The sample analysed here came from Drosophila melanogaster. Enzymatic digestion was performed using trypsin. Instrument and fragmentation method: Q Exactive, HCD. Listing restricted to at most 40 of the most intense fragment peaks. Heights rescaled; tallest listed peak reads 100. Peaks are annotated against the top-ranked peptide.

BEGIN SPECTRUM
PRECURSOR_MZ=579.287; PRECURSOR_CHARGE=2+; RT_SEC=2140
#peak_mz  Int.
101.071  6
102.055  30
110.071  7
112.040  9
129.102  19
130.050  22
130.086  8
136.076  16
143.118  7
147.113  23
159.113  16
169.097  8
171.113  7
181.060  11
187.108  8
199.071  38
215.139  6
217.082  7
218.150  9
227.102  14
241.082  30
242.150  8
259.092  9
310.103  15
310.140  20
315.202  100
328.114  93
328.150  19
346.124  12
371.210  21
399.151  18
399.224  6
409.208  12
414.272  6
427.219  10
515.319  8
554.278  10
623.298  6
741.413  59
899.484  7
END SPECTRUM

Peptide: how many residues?
11 residues long.

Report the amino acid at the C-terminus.
That is lysine (K).

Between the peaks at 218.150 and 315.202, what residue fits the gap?
Difference 97.052, in line with proline (P) (residue mass 97.053).

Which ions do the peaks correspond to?
147.113 (y(1) +K), 218.150 (y(2) +A), 315.202 (y(3) +P), 414.272 (y(4) +V), 515.319 (y(5) +T), 741.413 (y(7) +PE), 371.210 (y(7)(2+)), 899.484 (y(9) +SA), 130.050 (b(1) +(ac)-S), 259.092 (b(2) +E), 346.124 (b(3) +S), 129.102 (y(1)-H2O), 130.086 (y(1)-NH3), 241.082 (b(2)-H2O), 328.114 (b(3)-H2O), 399.151 (b(4)-H2O), 102.055 (a(1)), 169.097 (int AP), 199.071 (int ES-H2O), 217.082 (int ES), 227.102 (int PE), 310.140 (int PET-H2O), 328.150 (int PET), 427.219 (int PETV)

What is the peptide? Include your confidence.
(ac)-SESAPETVPAK
Probability correct: 99%

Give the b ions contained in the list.
b1, b2 and b3.

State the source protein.
Coiled-coil domain-containing protein 86 (Dmel\CG14210, Q9VWF8), residues 2 to 12.

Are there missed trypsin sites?
There are none.